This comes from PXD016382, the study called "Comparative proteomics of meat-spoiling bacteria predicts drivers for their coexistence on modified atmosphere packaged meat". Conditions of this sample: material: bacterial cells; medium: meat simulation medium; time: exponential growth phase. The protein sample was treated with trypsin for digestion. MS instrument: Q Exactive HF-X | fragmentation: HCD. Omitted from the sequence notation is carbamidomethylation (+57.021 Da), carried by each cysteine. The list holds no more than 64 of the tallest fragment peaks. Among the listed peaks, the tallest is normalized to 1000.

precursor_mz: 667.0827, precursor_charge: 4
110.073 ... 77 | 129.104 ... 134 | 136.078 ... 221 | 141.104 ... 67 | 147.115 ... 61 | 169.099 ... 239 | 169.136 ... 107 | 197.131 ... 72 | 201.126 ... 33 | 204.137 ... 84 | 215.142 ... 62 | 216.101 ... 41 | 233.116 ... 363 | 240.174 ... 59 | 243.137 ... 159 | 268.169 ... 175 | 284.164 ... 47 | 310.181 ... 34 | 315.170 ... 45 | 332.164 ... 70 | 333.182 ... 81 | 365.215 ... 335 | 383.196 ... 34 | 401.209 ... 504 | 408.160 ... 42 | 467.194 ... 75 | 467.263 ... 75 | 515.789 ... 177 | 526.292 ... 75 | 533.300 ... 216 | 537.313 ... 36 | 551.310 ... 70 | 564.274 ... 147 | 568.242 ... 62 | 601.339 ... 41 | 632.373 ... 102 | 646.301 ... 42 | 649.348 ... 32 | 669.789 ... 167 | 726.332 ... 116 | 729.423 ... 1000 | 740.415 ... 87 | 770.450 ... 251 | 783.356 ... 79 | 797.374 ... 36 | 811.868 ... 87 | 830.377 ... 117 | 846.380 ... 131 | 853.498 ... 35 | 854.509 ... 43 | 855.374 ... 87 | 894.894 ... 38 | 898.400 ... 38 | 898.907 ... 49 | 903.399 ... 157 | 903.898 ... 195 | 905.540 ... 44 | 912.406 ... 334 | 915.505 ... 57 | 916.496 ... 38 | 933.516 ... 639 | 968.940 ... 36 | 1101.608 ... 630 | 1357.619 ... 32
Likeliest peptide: DDVHTSDGREPEINGSNIPVSIEGK
Probability correct: 0.99
Chemical formula: C110H177N33O44 | Calculated mass: 2664.2627 Da | Intensity explained: 42% | Backbone bonds with an ion: 13 of 24 | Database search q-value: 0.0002 | Precursor neutral mass: 2664.302 Da | Order taken from the database: D1-H4, S6-E12, S16-N17, S21-I22
Peaks accounted for: {"147.115": "y1", "204.137": "y2", "333.182": "y3", "533.300": "y5", "632.373": "y6", "729.423": "y7", "365.215": "y7^2", "467.194": "b4", "568.242": "b5", "669.789": "b12^2", "726.332": "b13^2", "783.356": "b14^2", "811.868": "b15^2", "912.406": "b17^2", "968.940": "b18^2", "646.301": "b18^3", "129.104": "y1-H2O", "315.170": "y3-H2O", "846.380": "b16-H2O^2", "903.399": "b17-H2O^2", "903.898": "b17-NH3^2", "284.164": "int(PVS)", "526.292": "int(PVSIE)", "110.073": "H immonium"}